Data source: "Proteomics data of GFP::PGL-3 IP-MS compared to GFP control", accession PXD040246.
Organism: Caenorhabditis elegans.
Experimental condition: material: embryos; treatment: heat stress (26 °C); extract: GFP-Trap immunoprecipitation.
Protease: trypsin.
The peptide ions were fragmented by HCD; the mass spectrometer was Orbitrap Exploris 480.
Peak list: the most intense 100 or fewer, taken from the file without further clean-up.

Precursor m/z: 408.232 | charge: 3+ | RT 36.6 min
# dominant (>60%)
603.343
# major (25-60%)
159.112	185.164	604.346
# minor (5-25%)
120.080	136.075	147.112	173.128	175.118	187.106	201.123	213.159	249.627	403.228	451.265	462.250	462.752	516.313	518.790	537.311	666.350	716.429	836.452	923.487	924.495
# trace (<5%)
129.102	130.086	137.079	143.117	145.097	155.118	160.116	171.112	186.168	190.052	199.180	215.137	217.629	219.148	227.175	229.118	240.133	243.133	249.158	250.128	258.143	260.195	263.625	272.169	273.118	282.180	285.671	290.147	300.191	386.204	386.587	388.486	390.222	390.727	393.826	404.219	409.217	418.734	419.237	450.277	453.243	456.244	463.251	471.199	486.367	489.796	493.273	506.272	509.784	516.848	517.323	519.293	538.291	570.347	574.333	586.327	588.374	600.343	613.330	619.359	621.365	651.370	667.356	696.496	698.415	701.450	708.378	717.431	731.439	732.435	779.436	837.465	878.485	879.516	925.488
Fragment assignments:
imm(F)	120.080
y1-H2O	129.102
y1-NH3	130.086
y1	147.112
a2	159.112
a2 iso1	160.116
b2	187.106
int(ISG-H2O)	240.133
int(ISG)	258.143
b3-H2O	282.180
b3	300.191
y6^2	390.222
y6^2 iso1	390.727
y7^2	418.734
y7^2 iso1	419.237
y3	450.277
y8-H2O^2	453.243
y8^2	462.250
y8^2 iso1	462.752
y8^2 iso2	463.251
y9-H2O^2	509.784
y9^2	518.790
y9^2 iso1	519.293
y4	537.311
y5	666.350
y5 iso1	667.356
y6	779.436
y7	836.452
y8	923.487
y8 iso1	924.495
Best candidate: SVISGLESFRK
Confidence: firm
Mods: none
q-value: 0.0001
Precursor neutral mass: 1221.674 Da
Stretches of unproven order: S1-V2, F9-R10